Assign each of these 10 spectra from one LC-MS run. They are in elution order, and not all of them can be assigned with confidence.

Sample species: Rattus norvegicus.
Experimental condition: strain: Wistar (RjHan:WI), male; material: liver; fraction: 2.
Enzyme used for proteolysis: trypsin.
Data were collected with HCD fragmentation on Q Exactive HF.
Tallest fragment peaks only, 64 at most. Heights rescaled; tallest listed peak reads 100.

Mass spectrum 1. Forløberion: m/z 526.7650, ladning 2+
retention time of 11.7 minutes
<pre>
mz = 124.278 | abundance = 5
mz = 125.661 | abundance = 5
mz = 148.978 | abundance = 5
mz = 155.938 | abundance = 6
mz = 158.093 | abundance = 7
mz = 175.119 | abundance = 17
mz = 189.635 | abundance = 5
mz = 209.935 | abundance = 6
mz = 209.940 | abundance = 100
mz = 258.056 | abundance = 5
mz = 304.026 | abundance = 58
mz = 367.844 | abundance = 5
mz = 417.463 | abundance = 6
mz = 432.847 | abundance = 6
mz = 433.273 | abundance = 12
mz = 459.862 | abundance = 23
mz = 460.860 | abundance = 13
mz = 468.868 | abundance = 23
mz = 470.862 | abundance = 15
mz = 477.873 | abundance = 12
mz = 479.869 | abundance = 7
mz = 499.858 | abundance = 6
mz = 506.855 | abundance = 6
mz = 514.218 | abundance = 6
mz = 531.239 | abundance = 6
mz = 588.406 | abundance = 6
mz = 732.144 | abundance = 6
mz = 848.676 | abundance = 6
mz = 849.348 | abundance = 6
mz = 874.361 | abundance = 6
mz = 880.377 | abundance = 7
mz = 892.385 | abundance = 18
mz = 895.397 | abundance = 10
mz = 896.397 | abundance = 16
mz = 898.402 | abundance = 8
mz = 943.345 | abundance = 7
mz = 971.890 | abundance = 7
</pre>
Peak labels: none
Suggested sequence: unidentified

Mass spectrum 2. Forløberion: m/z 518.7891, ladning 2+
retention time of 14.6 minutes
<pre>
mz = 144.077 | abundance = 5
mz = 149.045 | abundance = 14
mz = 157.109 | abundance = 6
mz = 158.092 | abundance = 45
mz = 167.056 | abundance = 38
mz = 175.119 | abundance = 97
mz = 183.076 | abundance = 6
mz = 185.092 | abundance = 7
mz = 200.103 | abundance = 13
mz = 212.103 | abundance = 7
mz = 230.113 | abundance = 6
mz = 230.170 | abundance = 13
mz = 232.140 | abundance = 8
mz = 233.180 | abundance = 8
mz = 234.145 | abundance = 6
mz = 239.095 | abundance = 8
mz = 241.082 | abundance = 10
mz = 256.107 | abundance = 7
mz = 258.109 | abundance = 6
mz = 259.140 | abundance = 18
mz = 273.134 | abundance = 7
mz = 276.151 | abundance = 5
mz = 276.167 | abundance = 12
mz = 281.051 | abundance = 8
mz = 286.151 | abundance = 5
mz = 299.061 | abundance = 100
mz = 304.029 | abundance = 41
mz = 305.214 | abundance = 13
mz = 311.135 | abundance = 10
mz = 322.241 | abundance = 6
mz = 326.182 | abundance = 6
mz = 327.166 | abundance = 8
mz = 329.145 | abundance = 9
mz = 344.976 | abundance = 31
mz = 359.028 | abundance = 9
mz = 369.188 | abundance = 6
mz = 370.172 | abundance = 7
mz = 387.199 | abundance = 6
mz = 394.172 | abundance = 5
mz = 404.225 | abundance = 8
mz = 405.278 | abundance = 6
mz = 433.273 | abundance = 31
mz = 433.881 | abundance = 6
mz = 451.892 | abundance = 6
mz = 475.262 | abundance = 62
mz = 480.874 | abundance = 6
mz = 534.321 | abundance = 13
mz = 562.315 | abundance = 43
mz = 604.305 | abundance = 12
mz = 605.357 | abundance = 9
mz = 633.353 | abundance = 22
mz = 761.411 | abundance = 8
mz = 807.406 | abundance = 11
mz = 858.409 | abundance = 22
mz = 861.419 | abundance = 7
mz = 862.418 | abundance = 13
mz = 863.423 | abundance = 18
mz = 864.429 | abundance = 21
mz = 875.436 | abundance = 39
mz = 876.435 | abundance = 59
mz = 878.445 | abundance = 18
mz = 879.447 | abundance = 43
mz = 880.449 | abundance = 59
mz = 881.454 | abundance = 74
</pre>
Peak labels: none
Suggested sequence: no peptide assigned

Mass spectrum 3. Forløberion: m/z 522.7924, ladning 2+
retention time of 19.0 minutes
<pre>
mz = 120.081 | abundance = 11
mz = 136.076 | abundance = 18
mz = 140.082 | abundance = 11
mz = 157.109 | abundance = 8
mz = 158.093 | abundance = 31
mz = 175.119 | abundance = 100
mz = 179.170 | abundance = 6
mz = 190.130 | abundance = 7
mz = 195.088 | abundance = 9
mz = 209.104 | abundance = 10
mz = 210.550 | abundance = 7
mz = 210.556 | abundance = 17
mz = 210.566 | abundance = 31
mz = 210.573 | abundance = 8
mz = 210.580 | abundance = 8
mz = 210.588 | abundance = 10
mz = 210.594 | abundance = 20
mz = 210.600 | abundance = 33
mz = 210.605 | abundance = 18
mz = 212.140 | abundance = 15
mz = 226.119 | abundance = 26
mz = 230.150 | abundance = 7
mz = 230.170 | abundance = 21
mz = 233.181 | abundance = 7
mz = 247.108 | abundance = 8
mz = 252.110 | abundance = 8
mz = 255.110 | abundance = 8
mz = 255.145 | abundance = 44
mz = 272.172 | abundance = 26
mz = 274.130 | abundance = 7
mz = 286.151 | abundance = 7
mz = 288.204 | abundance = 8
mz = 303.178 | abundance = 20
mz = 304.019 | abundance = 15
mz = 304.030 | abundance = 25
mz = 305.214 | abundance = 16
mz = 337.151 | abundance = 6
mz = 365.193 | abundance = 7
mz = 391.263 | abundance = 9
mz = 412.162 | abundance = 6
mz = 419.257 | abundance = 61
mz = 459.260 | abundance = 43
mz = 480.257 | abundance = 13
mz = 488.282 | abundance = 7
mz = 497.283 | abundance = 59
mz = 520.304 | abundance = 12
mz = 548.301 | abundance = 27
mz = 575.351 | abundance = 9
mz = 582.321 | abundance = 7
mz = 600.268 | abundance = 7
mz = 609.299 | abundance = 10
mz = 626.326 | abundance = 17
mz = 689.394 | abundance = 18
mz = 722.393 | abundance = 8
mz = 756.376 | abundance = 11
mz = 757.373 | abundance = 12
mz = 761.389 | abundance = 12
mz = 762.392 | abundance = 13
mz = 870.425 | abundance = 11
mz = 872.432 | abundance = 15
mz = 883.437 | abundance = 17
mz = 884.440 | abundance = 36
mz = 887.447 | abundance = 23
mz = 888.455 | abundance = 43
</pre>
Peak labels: none
Suggested sequence: no confident match

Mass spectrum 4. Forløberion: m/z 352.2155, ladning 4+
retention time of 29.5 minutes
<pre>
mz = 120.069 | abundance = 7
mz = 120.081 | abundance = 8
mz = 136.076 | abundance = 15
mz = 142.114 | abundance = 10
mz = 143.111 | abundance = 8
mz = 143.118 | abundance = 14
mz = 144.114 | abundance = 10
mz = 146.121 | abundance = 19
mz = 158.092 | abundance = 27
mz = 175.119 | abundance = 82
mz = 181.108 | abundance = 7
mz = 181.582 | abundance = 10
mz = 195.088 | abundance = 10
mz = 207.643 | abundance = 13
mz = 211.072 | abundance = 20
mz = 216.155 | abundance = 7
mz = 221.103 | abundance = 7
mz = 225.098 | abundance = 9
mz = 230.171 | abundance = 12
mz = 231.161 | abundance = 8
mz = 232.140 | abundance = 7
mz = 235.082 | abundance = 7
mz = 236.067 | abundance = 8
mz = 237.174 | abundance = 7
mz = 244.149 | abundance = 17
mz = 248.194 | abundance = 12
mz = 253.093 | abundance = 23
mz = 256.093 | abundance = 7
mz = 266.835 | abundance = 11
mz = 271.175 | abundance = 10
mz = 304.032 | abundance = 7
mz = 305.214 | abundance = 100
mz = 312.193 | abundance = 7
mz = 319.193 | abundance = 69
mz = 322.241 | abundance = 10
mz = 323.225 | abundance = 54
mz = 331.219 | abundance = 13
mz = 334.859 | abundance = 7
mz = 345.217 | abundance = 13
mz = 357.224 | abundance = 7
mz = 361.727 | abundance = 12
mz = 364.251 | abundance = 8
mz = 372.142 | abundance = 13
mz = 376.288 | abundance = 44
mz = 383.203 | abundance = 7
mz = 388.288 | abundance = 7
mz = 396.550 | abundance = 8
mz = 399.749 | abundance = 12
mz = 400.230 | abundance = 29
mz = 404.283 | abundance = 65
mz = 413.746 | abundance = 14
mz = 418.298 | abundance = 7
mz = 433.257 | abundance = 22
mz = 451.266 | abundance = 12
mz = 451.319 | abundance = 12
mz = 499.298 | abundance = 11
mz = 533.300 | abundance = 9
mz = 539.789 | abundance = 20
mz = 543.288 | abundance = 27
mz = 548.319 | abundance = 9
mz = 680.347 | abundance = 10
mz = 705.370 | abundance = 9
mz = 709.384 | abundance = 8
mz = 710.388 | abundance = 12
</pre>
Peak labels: none
Suggested sequence: unidentified

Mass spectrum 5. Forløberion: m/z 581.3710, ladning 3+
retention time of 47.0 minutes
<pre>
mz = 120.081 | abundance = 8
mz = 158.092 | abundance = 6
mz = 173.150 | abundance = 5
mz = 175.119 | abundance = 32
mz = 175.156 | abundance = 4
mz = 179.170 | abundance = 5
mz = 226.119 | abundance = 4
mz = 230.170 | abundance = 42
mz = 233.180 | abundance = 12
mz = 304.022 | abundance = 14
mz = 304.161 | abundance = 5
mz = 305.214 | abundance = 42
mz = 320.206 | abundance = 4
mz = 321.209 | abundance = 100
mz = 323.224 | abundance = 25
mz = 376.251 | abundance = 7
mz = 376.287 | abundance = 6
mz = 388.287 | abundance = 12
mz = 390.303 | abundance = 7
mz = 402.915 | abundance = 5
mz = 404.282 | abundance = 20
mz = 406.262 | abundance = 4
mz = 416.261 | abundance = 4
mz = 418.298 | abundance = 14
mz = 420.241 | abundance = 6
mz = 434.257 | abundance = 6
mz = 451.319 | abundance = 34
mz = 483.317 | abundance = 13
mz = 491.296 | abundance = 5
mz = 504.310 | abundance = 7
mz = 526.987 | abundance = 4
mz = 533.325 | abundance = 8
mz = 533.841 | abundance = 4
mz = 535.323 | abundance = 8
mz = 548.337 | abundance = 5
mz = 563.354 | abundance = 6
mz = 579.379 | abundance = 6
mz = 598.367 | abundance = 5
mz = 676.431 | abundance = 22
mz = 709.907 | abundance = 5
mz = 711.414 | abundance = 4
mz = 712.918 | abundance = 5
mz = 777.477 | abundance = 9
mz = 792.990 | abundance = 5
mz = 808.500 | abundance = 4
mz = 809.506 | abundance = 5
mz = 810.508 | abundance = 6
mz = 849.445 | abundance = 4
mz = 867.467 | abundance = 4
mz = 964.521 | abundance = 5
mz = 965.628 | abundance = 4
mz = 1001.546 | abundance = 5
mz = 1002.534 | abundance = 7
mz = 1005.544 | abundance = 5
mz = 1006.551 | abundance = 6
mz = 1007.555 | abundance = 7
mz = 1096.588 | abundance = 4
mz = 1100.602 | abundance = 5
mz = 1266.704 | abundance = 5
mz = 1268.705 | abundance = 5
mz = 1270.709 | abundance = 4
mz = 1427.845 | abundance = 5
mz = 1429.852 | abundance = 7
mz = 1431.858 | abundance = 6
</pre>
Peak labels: 451.319 -> y1, 579.379 -> y2, 676.431 -> y3, 777.477 -> y4, 418.298 -> b1, 965.628 -> b3, 483.317 -> b3^2, 533.841 -> b4^2, 390.303 -> a1, 305.214 -> intact tag
Suggested sequence: [+304.2071]-LK[+304.2071]DTPQK[+304.2071]
Confidence: near certain, 98%
Modifications: a TMTpro tag on the N-terminus, a TMTpro tag on K2 and a TMTpro tag on K7
Molecular formula: C60[13C]21H139N13[15N]6O21
Mass error: -0.5 ppm
Bonds covered: 5 of 6
From protein: Xanthine dehydrogenase/oxidase (Xdh, P22985)
Position in protein: 218-224

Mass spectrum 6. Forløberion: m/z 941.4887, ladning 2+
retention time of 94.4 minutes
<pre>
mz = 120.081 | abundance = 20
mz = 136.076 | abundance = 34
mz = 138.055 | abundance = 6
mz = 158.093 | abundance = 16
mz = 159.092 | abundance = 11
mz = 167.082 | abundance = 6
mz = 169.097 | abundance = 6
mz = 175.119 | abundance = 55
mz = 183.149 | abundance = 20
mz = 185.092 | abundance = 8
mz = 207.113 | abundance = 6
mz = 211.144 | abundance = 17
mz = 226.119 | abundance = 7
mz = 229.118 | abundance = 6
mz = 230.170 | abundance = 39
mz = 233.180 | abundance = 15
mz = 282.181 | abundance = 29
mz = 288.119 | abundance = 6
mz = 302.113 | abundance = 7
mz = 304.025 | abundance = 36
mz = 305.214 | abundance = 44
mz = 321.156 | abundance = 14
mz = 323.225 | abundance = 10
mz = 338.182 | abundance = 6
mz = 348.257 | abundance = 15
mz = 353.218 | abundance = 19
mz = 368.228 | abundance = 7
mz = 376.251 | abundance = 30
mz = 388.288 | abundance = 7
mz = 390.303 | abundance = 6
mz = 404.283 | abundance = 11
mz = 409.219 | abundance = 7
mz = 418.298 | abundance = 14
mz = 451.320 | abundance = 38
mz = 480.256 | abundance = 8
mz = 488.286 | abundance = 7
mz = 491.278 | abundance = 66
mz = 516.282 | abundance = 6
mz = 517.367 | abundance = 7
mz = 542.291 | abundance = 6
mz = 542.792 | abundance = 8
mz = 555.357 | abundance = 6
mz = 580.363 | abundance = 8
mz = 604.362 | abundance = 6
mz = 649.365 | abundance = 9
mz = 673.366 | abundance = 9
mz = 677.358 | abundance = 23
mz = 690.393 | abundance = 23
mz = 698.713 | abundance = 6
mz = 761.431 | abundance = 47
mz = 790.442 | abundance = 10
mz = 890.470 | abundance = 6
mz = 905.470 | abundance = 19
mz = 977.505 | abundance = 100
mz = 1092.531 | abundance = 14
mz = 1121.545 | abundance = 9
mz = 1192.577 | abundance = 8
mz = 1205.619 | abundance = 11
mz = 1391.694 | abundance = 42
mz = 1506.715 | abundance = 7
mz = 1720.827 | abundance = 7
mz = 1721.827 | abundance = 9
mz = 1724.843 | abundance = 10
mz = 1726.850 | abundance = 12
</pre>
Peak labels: 175.119 -> y1, 338.182 -> y2, 409.219 -> y3, 480.256 -> y4, 690.393 -> y6, 761.431 -> y7, 890.470 -> y8, 977.505 -> y9, 1092.531 -> y10, 1205.619 -> y11, 1391.694 -> y12, 1506.715 -> y13, 376.251 -> b1, 491.278 -> b2, 677.358 -> b3, 790.442 -> b4, 905.470 -> b5, 1121.545 -> b7, 1192.577 -> b8, 158.093 -> y1-NH3, 321.156 -> y2-NH3, 673.366 -> y6-NH3, 348.257 -> a1, 649.365 -> a3, 169.097 -> int. AP, 183.149 -> int. PL-CO, 211.144 -> int. PL, 229.118 -> int. LD, 282.181 -> int. APL, 288.119 -> int. SEA, 302.113 -> int. DW, 353.218 -> int. APLA, 516.282 -> int. PLAAY, 136.076 -> immonium Y, 159.092 -> immonium W, 305.214 -> intact tag
Suggested sequence: [+304.2071]-ADWLDSEAPLAAYR
Confidence: near certain, 99%
Modifications: a TMTpro tag on the N-terminus
Molecular formula: C79[13C]7H129N19[15N]2O26
Mass error: +1.9 ppm
Bonds covered: 12 of 13
From protein: Peroxisomal acyl-coenzyme A oxidase 3 (Acox3, Q63448)
Position in protein: 506-519

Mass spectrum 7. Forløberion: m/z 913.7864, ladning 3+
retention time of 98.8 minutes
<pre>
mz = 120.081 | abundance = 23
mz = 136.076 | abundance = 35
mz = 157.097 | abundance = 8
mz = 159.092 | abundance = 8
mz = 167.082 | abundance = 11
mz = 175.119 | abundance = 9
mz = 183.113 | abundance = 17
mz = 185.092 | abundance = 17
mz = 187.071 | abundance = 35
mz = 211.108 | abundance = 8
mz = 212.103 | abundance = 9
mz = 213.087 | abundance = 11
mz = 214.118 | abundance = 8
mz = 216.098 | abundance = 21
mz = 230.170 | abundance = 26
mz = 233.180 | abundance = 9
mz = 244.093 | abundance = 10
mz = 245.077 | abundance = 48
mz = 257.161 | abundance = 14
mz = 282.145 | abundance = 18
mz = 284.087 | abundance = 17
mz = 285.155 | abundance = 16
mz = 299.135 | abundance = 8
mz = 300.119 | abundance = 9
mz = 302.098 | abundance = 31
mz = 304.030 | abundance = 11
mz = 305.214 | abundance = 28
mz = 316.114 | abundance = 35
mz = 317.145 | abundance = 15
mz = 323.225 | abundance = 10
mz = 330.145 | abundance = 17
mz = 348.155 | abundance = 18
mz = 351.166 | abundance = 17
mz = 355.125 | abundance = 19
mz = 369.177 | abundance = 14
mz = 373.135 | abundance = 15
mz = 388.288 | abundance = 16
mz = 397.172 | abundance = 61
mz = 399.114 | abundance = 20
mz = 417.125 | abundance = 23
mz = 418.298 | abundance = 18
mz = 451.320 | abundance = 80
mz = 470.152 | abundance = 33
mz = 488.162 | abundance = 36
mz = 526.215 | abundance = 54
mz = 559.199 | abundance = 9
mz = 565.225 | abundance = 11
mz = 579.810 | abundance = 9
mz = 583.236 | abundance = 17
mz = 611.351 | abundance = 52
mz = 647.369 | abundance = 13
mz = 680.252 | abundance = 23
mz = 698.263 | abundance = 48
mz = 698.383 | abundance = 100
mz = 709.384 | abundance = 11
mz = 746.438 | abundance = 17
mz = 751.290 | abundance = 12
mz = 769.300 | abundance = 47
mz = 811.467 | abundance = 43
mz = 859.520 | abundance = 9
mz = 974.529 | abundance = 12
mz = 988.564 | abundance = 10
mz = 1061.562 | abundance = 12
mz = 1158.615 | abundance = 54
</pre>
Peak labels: none
Suggested sequence: unknown

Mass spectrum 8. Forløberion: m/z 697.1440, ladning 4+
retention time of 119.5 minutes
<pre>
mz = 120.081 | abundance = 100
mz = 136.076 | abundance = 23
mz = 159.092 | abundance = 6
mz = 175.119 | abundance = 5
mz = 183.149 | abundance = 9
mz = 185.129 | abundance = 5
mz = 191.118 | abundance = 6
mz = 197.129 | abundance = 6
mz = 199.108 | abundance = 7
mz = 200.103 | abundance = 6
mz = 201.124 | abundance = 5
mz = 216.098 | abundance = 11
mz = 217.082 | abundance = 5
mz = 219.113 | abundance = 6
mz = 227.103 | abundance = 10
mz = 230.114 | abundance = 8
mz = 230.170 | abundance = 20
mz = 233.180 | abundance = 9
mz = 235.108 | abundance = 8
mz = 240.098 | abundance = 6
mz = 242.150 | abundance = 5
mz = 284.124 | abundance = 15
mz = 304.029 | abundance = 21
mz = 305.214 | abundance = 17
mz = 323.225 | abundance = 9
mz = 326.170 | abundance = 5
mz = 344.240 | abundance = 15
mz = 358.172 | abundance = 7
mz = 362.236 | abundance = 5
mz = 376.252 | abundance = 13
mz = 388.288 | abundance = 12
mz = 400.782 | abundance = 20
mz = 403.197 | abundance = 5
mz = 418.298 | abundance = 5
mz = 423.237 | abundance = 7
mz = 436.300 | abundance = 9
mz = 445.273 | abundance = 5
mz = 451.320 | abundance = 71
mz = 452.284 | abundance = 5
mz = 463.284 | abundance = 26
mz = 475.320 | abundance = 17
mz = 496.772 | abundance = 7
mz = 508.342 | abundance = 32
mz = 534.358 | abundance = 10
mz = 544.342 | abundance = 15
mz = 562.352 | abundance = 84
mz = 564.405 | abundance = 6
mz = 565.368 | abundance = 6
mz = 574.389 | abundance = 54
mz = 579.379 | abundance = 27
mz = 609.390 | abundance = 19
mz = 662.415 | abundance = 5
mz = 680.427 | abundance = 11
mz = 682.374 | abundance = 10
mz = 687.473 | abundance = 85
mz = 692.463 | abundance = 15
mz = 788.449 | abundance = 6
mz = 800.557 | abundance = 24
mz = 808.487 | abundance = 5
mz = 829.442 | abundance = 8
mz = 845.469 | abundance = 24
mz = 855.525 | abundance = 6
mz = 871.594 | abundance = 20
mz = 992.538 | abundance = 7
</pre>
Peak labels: none
Suggested sequence: none found
Part of the spectrum fits: [+304.2071]-GLVLIAFSQYLQK[+304.2071] (3+), giving 451.320 -> y1, 475.320 -> b2, 574.389 -> b3, 579.379 -> y2, 687.473 -> b4, 692.463 -> y3, 800.557 -> b5, 855.525 -> y4, 871.594 -> b6

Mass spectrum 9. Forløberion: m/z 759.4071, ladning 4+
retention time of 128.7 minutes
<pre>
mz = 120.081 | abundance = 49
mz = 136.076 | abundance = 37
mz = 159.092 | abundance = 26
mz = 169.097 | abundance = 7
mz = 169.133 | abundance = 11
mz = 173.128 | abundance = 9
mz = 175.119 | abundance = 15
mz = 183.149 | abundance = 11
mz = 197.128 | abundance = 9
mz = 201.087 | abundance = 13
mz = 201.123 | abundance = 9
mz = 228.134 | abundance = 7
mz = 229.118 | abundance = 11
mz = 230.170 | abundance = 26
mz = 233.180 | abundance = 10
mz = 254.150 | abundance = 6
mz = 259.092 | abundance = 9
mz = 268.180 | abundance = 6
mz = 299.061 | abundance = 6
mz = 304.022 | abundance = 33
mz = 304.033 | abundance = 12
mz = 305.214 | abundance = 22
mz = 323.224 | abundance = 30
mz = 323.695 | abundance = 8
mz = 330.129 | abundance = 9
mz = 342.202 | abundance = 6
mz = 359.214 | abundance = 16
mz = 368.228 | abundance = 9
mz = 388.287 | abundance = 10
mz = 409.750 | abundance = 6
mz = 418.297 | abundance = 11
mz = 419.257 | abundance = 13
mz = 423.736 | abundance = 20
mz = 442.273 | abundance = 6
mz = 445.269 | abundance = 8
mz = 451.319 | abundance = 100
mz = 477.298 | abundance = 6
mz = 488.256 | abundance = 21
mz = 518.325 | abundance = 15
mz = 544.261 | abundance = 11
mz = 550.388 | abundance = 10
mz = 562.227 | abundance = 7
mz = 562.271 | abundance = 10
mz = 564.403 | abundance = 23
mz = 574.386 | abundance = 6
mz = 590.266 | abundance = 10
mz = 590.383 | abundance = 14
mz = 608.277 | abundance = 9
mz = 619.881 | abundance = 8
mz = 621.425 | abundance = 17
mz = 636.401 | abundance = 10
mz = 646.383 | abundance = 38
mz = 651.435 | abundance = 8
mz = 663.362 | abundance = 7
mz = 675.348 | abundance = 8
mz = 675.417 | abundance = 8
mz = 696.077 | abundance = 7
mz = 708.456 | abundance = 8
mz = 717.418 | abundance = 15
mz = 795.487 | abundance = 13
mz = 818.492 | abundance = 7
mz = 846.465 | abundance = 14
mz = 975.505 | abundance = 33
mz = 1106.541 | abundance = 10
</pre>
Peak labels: none
Suggested sequence: no reliable match

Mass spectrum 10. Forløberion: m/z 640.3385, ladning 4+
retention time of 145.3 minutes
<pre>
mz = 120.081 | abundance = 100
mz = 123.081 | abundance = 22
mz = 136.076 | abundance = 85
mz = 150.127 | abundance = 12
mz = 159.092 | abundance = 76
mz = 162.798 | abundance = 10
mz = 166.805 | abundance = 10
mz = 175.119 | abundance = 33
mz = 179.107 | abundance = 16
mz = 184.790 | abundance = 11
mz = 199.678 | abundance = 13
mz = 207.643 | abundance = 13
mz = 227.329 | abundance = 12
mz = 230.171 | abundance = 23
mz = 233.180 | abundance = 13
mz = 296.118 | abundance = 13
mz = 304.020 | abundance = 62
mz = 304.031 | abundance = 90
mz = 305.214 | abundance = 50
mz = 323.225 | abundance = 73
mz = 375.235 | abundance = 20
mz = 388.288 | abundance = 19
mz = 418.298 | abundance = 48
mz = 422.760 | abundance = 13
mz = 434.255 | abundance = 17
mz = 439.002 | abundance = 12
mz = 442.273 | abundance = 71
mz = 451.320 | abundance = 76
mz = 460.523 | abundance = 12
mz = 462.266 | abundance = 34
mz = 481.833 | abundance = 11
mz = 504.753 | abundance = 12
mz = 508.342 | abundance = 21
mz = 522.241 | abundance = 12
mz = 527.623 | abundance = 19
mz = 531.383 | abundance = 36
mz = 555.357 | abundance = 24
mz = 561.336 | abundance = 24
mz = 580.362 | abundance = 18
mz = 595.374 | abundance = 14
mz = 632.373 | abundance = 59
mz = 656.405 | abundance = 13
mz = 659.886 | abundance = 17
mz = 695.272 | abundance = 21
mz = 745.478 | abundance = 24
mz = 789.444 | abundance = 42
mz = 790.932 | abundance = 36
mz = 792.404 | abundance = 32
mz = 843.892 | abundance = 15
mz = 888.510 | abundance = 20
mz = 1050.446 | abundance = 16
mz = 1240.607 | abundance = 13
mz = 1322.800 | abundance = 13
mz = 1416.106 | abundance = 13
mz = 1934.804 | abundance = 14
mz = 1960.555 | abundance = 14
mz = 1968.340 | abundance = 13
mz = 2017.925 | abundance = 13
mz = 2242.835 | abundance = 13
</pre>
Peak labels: none
Suggested sequence: no reliable match